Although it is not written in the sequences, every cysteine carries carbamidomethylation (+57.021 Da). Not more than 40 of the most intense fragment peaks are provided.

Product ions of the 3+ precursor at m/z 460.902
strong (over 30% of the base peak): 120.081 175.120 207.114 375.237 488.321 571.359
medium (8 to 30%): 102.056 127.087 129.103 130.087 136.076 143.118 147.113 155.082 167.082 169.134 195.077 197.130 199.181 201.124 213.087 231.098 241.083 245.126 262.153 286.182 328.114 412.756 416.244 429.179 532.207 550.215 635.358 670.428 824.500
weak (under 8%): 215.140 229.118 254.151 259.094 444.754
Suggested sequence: EESFGPVM[Oxidation]IISR (confident)
Modifications: oxidation on M8; Molecular formula: C60H97N15O20S; Monoisotopic mass: 1379.6755 Da; Protein's organism: Homo sapiens; Observed mass: 1379.684 Da
Explained peaks: a1 = 102.06; imm F = 120.08; internal GP-28 = 127.09; internal GP = 155.08; internal PV-28 = 169.13; y1 = 175.12; internal PV = 197.13; internal IS = 201.12; a2 = 231.10; b2-18 = 241.08; y2-17 = 245.13; internal GPV = 254.15; b2 = 259.09; y2 = 262.15; b3-18 = 328.11; y3 = 375.24; y8-64^2 = 412.76; y7^2 = 416.24; y8^2 = 444.75; y4 = 488.32; b5-18 = 532.21; b5 = 550.22; y5-64 = 571.36; y5 = 635.36; y6-64 = 670.43; y8-64 = 824.50

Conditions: Sampled organism(s): Homo sapiens. Recorded for this sample: method: Q Exactive, LC-MS/MS. Enzyme: trypsin. These are HCD spectra.